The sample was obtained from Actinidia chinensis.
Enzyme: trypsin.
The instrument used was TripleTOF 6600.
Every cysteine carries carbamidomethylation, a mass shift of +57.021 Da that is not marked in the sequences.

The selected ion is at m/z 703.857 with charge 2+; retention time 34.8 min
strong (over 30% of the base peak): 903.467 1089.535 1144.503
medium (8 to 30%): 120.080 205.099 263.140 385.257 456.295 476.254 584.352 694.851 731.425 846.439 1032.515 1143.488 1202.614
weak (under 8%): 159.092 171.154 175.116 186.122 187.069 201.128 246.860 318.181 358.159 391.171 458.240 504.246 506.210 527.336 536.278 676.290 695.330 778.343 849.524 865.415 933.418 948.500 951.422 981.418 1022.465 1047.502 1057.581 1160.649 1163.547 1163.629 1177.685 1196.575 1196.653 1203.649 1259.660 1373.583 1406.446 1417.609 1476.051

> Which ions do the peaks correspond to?
y1 +R (175.116); y3 +PL (385.257); y4 +A (456.295); y5 +A (527.336); y6 +G (584.352); y7 +F (731.425); y8 +D (846.439); y9 +G (903.467); y10 +E (1032.515); y11 +G (1089.535); y12 +I (1202.614); y13 +G (1259.660); b2 +FG (205.099); b3 +I (318.181); b5 +GE (504.246); b7 +GD (676.290); b10 +FGA (951.422); b11 +A (1022.465); b10-H2O (933.418); a5 (476.254); p-H2O++ (694.851); immonium F (120.080)

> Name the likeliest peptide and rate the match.
FGIGEGDFGAAPLR - very strong

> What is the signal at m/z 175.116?
What appears at m/z 175.116 is y1, namely the last residue (R), charge 1+.

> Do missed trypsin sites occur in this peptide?
Count: 0.

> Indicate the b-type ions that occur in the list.
b2, b3, b5, b7, b10 and b11.

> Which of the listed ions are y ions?
y1, y3, y4, y5, y6, y7, y8, y9, y10, y11, y12 and y13.